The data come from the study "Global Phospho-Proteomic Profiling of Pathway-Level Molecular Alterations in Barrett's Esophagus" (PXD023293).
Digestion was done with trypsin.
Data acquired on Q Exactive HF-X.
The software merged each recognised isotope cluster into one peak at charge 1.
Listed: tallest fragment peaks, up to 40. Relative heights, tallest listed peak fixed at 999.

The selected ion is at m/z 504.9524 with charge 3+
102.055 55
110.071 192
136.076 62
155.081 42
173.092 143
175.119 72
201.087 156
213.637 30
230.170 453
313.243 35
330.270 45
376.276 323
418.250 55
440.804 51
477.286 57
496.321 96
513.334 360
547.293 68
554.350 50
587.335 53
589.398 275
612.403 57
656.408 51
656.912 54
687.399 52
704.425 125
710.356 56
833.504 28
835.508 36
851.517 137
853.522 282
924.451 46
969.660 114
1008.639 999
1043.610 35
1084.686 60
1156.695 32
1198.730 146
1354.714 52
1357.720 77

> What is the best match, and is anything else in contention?
  [TMT6plex]-SETYVN[Deamidated]GK[TMT6plex]R (prob. 98%)

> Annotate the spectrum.
102.055 [imm(E)] | 136.076 [imm(Y)] | 175.119 [y1] | 230.170 [whole tag] | 418.250 [a2] | 547.293 [b3] | 589.398 [y3] | 687.399 [y4-NH3] | 704.425 [y4] | 710.356 [b4] | 924.451 [b6]